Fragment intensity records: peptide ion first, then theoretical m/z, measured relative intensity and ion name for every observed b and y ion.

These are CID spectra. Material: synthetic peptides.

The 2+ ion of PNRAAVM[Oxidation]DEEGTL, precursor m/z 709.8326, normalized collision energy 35
pico m/z 212.103, int. 1 "b2" | pico m/z 233.150, int. 4 "y2" | pico m/z 290.171, int. 4 "y3" | pico m/z 368.204, int. 18 "b3" | pico m/z 378.695, int. 3 "b7++" | pico m/z 419.214, int. 9 "y4" | pico m/z 436.208, int. 23 "b8++" | pico m/z 439.241, int. 18 "b4"
pico m/z 500.729, int. 18 "b9++" | pico m/z 510.278, int. 35 "b5" | pico m/z 548.256, int. 14 "y5" | pico m/z 565.251, int. 77 "b10++" | pico m/z 593.761, int. 47 "b11++" | pico m/z 604.285, int. 5 "y11++" | pico m/z 609.347, int. 85 "b6" | pico m/z 644.285, int. 100 "b12++"
pico m/z 661.306, int. 11 "y12++" | pico m/z 663.283, int. 9 "y6" | pico m/z 756.382, int. 47 "b7" | pico m/z 810.319, int. 22 "y7" | pico m/z 871.409, int. 73 "b8" | pico m/z 909.387, int. 14 "y8" | pico m/z 980.424, int. 3 "y9" | pico m/z 1000.452, int. 43 "b9"
pico m/z 1051.461, int. 14 "y10" | pico m/z 1129.494, int. 31 "b10" | pico m/z 1186.516, int. 18 "b11" | pico m/z 1207.562, int. 7 "y11" | pico m/z 1287.563, int. 3 "b12" | pico m/z 1321.605, int. 1 "y12"

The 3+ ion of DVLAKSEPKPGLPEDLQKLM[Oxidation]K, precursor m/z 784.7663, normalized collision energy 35
pico m/z 268.167, int. 4 "y4++" | pico m/z 294.148, int. 6 "y2" | pico m/z 328.187, int. 24 "b3" | pico m/z 399.224, int. 22 "b4" | pico m/z 407.232, int. 6 "y3" | pico m/z 527.319, int. 18 "b5" | pico m/z 533.301, int. 4 "b10++" | pico m/z 535.327, int. 6 "y4"
pico m/z 559.300, int. 31 "y9++" | pico m/z 614.351, int. 10 "b6" | pico m/z 615.842, int. 8 "y10++" | pico m/z 618.353, int. 4 "b12++" | pico m/z 644.352, int. 4 "y11++" | pico m/z 663.386, int. 10 "y5" | pico m/z 666.880, int. 2 "b13++" | pico m/z 692.879, int. 71 "y12++"
pico m/z 731.401, int. 12 "b14++" | pico m/z 743.393, int. 45 "b7" | pico m/z 756.926, int. 8 "y13++" | pico m/z 776.470, int. 31 "y6" | pico m/z 788.914, int. 4 "b15++" | pico m/z 805.453, int. 67 "y14++" | pico m/z 840.446, int. 6 "b8" | pico m/z 845.457, int. 10 "b16++"
pico m/z 869.974, int. 6 "y15++" | pico m/z 891.497, int. 12 "y7" | pico m/z 909.486, int. 18 "b17++" | pico m/z 913.490, int. 100 "y16++" | pico m/z 968.541, int. 27 "b9" | pico m/z 973.533, int. 14 "b18++" | pico m/z 977.538, int. 53 "y17++" | pico m/z 1013.056, int. 41 "y18++"
pico m/z 1020.539, int. 12 "y8" | pico m/z 1030.075, int. 16 "b19++" | pico m/z 1069.598, int. 16 "y19++" | pico m/z 1103.593, int. 8 "b20++" | pico m/z 1117.592, int. 67 "y9" | pico m/z 1119.132, int. 12 "y20++" | pico m/z 1122.615, int. 2 "b11" | pico m/z 1235.699, int. 16 "b12"
pico m/z 1287.698, int. 2 "y11" | pico m/z 1384.750, int. 10 "y12"

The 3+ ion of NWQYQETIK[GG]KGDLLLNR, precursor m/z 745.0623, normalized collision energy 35
pico m/z 289.162, int. 3 "y2" | pico m/z 301.130, int. 15 "b2" | pico m/z 314.711, int. 3 "y5++" | pico m/z 372.224, int. 1 "y6++" | pico m/z 402.246, int. 12 "y3" | pico m/z 429.188, int. 18 "b3" | pico m/z 464.782, int. 17 "y8++" | pico m/z 515.330, int. 14 "y4"
pico m/z 585.851, int. 19 "y9++" | pico m/z 592.251, int. 8 "b4" | pico m/z 628.414, int. 22 "y5" | pico m/z 642.393, int. 11 "y10++" | pico m/z 653.315, int. 1 "b9++" | pico m/z 692.917, int. 28 "y11++" | pico m/z 717.362, int. 9 "b10++" | pico m/z 720.310, int. 6 "b5"
pico m/z 757.438, int. 20 "y12++" | pico m/z 800.462, int. 34 "y7" | pico m/z 803.386, int. 10 "b12++" | pico m/z 821.468, int. 40 "y13++" | pico m/z 849.353, int. 3 "b6" | pico m/z 859.928, int. 3 "b13++" | pico m/z 902.999, int. 90 "y14++" | pico m/z 916.471, int. 4 "b14++"
pico m/z 928.557, int. 7 "y8" | pico m/z 950.400, int. 3 "b7" | pico m/z 967.029, int. 100 "y15++" | pico m/z 973.013, int. 5 "b15++" | pico m/z 1030.034, int. 3 "b16++" | pico m/z 1060.068, int. 3 "y16++" | pico m/z 1063.484, int. 3 "b8" | pico m/z 1170.695, int. 2 "y9"
pico m/z 1305.622, int. 4 "b9"

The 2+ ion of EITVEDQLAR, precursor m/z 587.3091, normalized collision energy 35
pico m/z 175.119, int. 4 "y1" | pico m/z 243.134, int. 7 "b2" | pico m/z 246.156, int. 13 "y2" | pico m/z 344.182, int. 4 "b3" | pico m/z 359.240, int. 11 "y3" | pico m/z 415.722, int. 5 "y7++" | pico m/z 443.250, int. 4 "b4" | pico m/z 466.246, int. 30 "y8++"
pico m/z 487.299, int. 13 "y4" | pico m/z 572.293, int. 4 "b5" | pico m/z 602.326, int. 34 "y5" | pico m/z 687.320, int. 2 "b6" | pico m/z 731.368, int. 100 "y6" | pico m/z 815.378, int. 17 "b7" | pico m/z 830.437, int. 20 "y7" | pico m/z 928.462, int. 4 "b8"
pico m/z 931.484, int. 36 "y8" | pico m/z 999.499, int. 4 "b9"

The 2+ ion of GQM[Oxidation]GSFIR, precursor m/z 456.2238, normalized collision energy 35
pico m/z 175.119, int. 9 "y1" | pico m/z 186.087, int. 36 "b2" | pico m/z 288.203, int. 7 "y2" | pico m/z 333.123, int. 17 "b3" | pico m/z 363.684, int. 26 "y6++" | pico m/z 390.144, int. 8 "b4" | pico m/z 427.713, int. 4 "y7++" | pico m/z 435.271, int. 13 "y3"
pico m/z 477.176, int. 3 "b5" | pico m/z 522.303, int. 7 "y4" | pico m/z 579.325, int. 64 "y5" | pico m/z 624.245, int. 2 "b6" | pico m/z 726.360, int. 100 "y6" | pico m/z 737.329, int. 6 "b7"

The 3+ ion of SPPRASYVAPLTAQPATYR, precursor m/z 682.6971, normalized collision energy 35
pico m/z 304.164, int. 3 "y5++" | pico m/z 338.182, int. 3 "y2" | pico m/z 368.193, int. 2 "y6++" | pico m/z 429.727, int. 5 "b8++" | pico m/z 439.230, int. 4 "y3" | pico m/z 454.235, int. 3 "y8++" | pico m/z 465.246, int. 27 "b9++" | pico m/z 509.283, int. 1 "b5"
pico m/z 510.267, int. 3 "y4" | pico m/z 513.772, int. 11 "b10++" | pico m/z 559.304, int. 59 "y10++" | pico m/z 570.314, int. 14 "b11++" | pico m/z 594.822, int. 8 "y11++" | pico m/z 596.315, int. 3 "b6" | pico m/z 607.320, int. 83 "y5" | pico m/z 620.838, int. 25 "b12++"
pico m/z 656.356, int. 20 "b13++" | pico m/z 720.386, int. 100 "b14++" | pico m/z 735.378, int. 35 "y6" | pico m/z 759.378, int. 2 "b7" | pico m/z 769.404, int. 3 "y14++" | pico m/z 804.923, int. 5 "y15++" | pico m/z 806.416, int. 24 "y7" | pico m/z 854.954, int. 6 "b17++"
pico m/z 858.447, int. 12 "b8" | pico m/z 907.463, int. 18 "y8" | pico m/z 929.484, int. 61 "b9" | pico m/z 931.500, int. 11 "y17++" | pico m/z 936.486, int. 3 "b18++" | pico m/z 1020.547, int. 3 "y9" | pico m/z 1117.600, int. 13 "y10" | pico m/z 1139.621, int. 3 "b11"
pico m/z 1311.706, int. 2 "b13"

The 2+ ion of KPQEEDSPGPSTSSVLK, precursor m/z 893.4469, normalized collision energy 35
pico m/z 260.197, int. 2 "y2" | pico m/z 354.214, int. 1 "b3" | pico m/z 359.265, int. 1 "y3" | pico m/z 446.297, int. 4 "y4" | pico m/z 483.256, int. 4 "b4" | pico m/z 533.329, int. 7 "y5" | pico m/z 576.762, int. 1 "b11++" | pico m/z 612.299, int. 7 "b5"
pico m/z 627.286, int. 2 "b12++" | pico m/z 634.377, int. 5 "y6" | pico m/z 670.802, int. 2 "b13++" | pico m/z 714.318, int. 2 "b14++" | pico m/z 721.409, int. 2 "y7" | pico m/z 727.326, int. 73 "b6" | pico m/z 763.852, int. 7 "b15++" | pico m/z 780.873, int. 4 "y15++"
pico m/z 814.358, int. 36 "b7" | pico m/z 818.462, int. 12 "y8" | pico m/z 820.394, int. 15 "b16++" | pico m/z 829.399, int. 57 "y16++" | pico m/z 875.483, int. 49 "y9" | pico m/z 911.411, int. 2 "b8" | pico m/z 968.432, int. 9 "b9" | pico m/z 972.536, int. 65 "y10"
pico m/z 1059.568, int. 100 "y11" | pico m/z 1065.485, int. 1 "b10" | pico m/z 1152.517, int. 5 "b11" | pico m/z 1174.595, int. 20 "y12" | pico m/z 1253.564, int. 6 "b12" | pico m/z 1303.638, int. 12 "y13" | pico m/z 1340.596, int. 4 "b13" | pico m/z 1427.629, int. 4 "b14"
pico m/z 1432.680, int. 26 "y14" | pico m/z 1526.697, int. 16 "b15" | pico m/z 1560.739, int. 10 "y15" | pico m/z 1639.781, int. 11 "b16" | pico m/z 1657.792, int. 7 "y16"

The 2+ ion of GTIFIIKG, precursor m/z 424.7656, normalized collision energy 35
pico m/z 159.076, int. 6 "b2" | pico m/z 204.134, int. 13 "y2" | pico m/z 272.160, int. 6 "b3" | pico m/z 317.218, int. 11 "y3" | pico m/z 345.731, int. 21 "y6++" | pico m/z 387.250, int. 100 "b7++" | pico m/z 396.255, int. 3 "y7++" | pico m/z 419.229, int. 3 "b4"
pico m/z 430.302, int. 7 "y4" | pico m/z 532.313, int. 14 "b5" | pico m/z 577.371, int. 36 "y5" | pico m/z 645.397, int. 32 "b6" | pico m/z 690.455, int. 14 "y6" | pico m/z 773.492, int. 2 "b7"